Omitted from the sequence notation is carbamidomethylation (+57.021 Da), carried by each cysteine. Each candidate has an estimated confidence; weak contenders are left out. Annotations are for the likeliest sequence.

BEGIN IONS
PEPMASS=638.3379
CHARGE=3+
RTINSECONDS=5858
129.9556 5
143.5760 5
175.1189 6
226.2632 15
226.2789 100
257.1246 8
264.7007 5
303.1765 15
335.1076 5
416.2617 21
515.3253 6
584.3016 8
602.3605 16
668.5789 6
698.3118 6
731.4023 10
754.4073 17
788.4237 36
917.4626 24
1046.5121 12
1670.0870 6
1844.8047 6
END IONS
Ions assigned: 175.1189: y1 +R; 303.1765: y3 +GA; 416.2617: y4 +L; 515.3253: y5 +V; 602.3605: y6 +S; 731.4023: y7 +E; 788.4237: y8 +G; 917.4626: y9 +E; 1046.5121: y10 +E; 257.1246: b2 +QQ; 584.3016: b5 +VVE; 754.4073: b7 +LG
Peptide call: QQVVELGLEEGESVLGAR
How sure: almost certain, 99%
Theoretical neutral mass: 1911.9902 Da; Error: +0.9 ppm; Matched intensity: 53%; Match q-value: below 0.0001; Protein's organism: Chlamydomonas reinhardtii; Precursor neutral mass: 1911.992 Da; Residues whose order the peaks leave open: V3-E5, L6-G7, G16-A17

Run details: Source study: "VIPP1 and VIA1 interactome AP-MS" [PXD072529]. Organisms in this study: Synechocystis sp. PCC 6803 and Chlamydomonas reinhardtii. The study identifies interaction partners of the chloroplast protein VIA1 and the thylakoid remodelling factor VIPP1, using FLAG and anti-VIPP1 co-immunoprecipitation with mass spectrometry in Chlamydomonas reinhardtii under standard and high light, in wild type and via1 backgrounds, with bead-only or untagged controls. A FLAG IP of a tagged VIA1 ortholog in Synechocystis sp. PCC 6803 tests conservation. Digitonin lysis, anti-VIPP1 (Protein A Dynabeads) or anti-FLAG M2 immunoprecipitation, SDS-PAGE, in-gel reduction, alkylation and trypsin digestion; nano-LC C18 with Orbitrap Exploris 480 FAIMS DDA or Orbitrap Astral DIA. Sample details: extract: co-immunoprecipitation eluate, in-gel trypsin digest. Digestion was done with trypsin. The experiment used HCD for fragmentation.